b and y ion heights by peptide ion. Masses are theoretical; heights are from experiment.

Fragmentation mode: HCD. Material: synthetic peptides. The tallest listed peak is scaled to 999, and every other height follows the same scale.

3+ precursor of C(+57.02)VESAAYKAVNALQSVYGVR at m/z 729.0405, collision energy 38
175.119/500 [y1]
260.106/819 [b2]
274.187/40 [y2]
331.209/260 [y3]
389.149/360 [b3]
494.272/440 [y4]
547.218/30 [b5]
593.341/220 [y5]
618.255/100 [b6]
680.373/909 [y6]
702.902/40 [y13++]
781.319/30 [b7]
784.433/30 [y14++]
808.431/999 [y7]
921.515/619 [y8]
980.451/90 [b9]
992.552/410 [y9]
1106.595/829 [y10]
1205.664/519 [y11]
1276.701/749 [y12]
1404.796/220 [y13]
1567.859/40 [y14]

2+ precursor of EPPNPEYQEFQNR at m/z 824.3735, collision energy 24
175.119/60 [y1]
227.103/170 [b2]
289.162/150 [y2]
324.155/20 [b3]
417.220/160 [y3]
438.198/130 [b4]
564.289/200 [y4]
605.778/619 [y9++]
662.799/20 [y10++]
693.331/240 [y5]
711.326/519 [y11++]
759.852/380 [y12++]
821.390/360 [y6]
827.357/20 [b7]
984.453/370 [y7]
1113.496/80 [y8]
1210.549/999 [y9]
1324.592/80 [y10]
1421.644/290 [y11]

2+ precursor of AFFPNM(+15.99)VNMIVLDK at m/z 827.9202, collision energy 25
147.113/20 [y1]
219.113/140 [b2]
262.140/40 [y2]
366.181/60 [b3]
375.224/70 [y3]
474.292/50 [y4]
587.376/10 [y5]
596.807/20 [y10++]
645.333/999 [y11++]
718.867/559 [y12++]
823.381/10 [b7]
832.460/50 [y7]
931.528/40 [y8]
1078.563/20 [y9]
1192.606/20 [y10]
1280.617/10 [b11]
1289.659/180 [y11]

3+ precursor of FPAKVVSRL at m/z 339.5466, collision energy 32
132.102/10 [y1]
245.128/50 [b2]
288.203/30 [y2]
316.166/10 [b3]
351.237/120 [y6++]
375.235/460 [y3]
386.756/70 [y7++]
435.282/70 [y8++]
443.269/10 [b8++]
444.261/10 [b4]
474.303/829 [y4]
573.372/999 [y5]
642.397/20 [b6]
701.467/450 [y6]
772.504/460 [y7]

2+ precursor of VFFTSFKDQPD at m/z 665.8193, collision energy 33
134.045/20 [y1]
231.098/999 [y2]
247.144/879 [b2]
359.156/30 [y3]
394.213/90 [b3]
495.260/70 [b4]
602.278/180 [y5]
749.346/160 [y6]
836.378/350 [y7]
857.456/20 [b7]
937.426/260 [y8]
972.483/50 [b8]
1084.495/240 [y9]
1100.541/80 [b9]
1231.563/30 [y10]

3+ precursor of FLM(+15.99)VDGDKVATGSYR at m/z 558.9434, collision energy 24
261.160/170 [b2]
292.145/20 [y5++]
408.195/120 [b3]
425.214/10 [y3]
441.246/20 [y8++]
461.721/20 [b8++]
482.236/80 [y4]
507.264/30 [b4]
511.255/40 [b9++]
527.270/100 [y10++]
546.773/30 [b10++]
583.283/160 [y5]
584.783/220 [y11++]
622.291/30 [b5]
625.808/20 [b12++]
634.318/420 [y12++]
654.321/200 [y6]
707.835/999 [y13++]
753.389/50 [y7]
764.377/120 [y14++]
794.339/20 [b7]
922.434/30 [b8]
1021.502/10 [b9]

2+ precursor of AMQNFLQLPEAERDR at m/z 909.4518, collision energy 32
175.119/999 [y1]
445.186/190 [b4]
446.247/130 [y3]
557.286/130 [y9++]
592.255/370 [b5]
613.828/110 [y10++]
646.327/250 [y5]
687.362/270 [y11++]
705.339/200 [b6]
744.384/220 [y12++]
808.413/170 [y13++]
872.422/380 [y7]
946.482/170 [b8]
985.506/120 [y8]
1113.565/140 [y9]
1172.577/120 [b10]
1643.785/400 [b14]

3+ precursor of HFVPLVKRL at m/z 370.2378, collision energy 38
132.102/20 [y1]
258.187/20 [y4++]
285.135/799 [b2]
288.203/110 [y2]
363.255/50 [y6++]
384.203/999 [b3]
416.298/440 [y3]
481.256/40 [b4]
515.366/799 [y4]
594.340/20 [b5]
628.450/250 [y5]
725.503/140 [y6]

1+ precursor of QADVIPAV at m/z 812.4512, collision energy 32
189.123/30 [y2]
200.103/180 [b2]
286.176/490 [y3]
315.130/659 [b3]
399.260/80 [y4]
414.198/999 [b4]
527.282/150 [b5]

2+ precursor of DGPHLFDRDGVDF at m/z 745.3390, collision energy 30
166.086/71 [y1]
270.108/71 [b3]
281.113/190 [y2]
407.167/476 [b4]
469.728/71 [b8++]
520.251/380 [b5]
527.241/95 [b9++]
555.752/166 [b10++]
605.286/571 [b11++]
610.788/428 [y10++]
659.315/309 [y11++]
662.799/642 [b12++]
667.320/95 [b6]
687.826/999 [y12++]
708.331/214 [y6]
782.347/95 [b7]
823.358/262 [y7]
938.448/71 [b8]
970.427/951 [y8]
1083.510/761 [y9]
1110.496/71 [b10]
1209.565/71 [b11]
1220.569/238 [y10]

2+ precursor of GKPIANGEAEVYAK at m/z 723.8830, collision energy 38
147.113/440 [y1]
186.124/470 [b2]
218.150/589 [y2]
283.176/130 [b3]
381.213/789 [y3]
467.298/50 [b5]
480.282/400 [y4]
609.324/180 [y5]
631.325/190 [y12++]
680.361/310 [y6]
809.404/70 [y7]
838.442/20 [b9]
866.425/320 [y8]
967.484/120 [b10]
980.468/380 [y9]
1051.505/999 [y10]
1066.553/80 [b11]
1164.589/170 [y11]
1229.616/20 [b12]
1261.642/170 [y12]

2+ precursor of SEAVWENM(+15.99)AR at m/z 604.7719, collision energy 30
175.119/60 [y1]
217.082/629 [b2]
246.156/30 [y2]
288.119/949 [b3]
387.187/120 [b4]
393.191/20 [y3]
411.682/140 [y6++]
461.216/20 [y7++]
507.234/160 [y4]
573.267/70 [b5]
636.277/360 [y5]
822.356/999 [y6]
921.425/210 [y7]
992.462/210 [y8]

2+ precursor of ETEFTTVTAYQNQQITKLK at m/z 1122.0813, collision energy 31
147.113/60 [y1]
231.098/150 [b2]
260.197/160 [y2]
360.140/300 [b3]
388.292/130 [y3]
489.340/300 [y4]
507.209/120 [b4]
602.424/120 [y5]
608.256/100 [b5]
709.304/70 [b6]
718.399/90 [y12++]
730.482/110 [y6]
767.933/40 [y13++]
808.372/40 [b7]
818.457/80 [y14++]
858.541/60 [y7]
868.981/90 [y15++]
909.420/30 [b8]
942.515/110 [y16++]
972.584/180 [y8]
1007.036/40 [y17++]
1100.642/260 [y9]
1263.706/509 [y10]
1334.743/410 [y11]
1435.790/999 [y12]
1534.859/290 [y13]
1635.906/250 [y14]
1736.954/150 [y15]
1884.023/30 [y16]

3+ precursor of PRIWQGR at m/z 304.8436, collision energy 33
127.584/10 [b2++]
175.119/410 [y1]
232.140/440 [y2]
254.161/999 [b2]
277.166/20 [b4++]
360.199/320 [y3]
367.245/100 [b3]
408.235/60 [y6++]
546.278/70 [y4]
553.325/40 [b4]
659.362/30 [y5]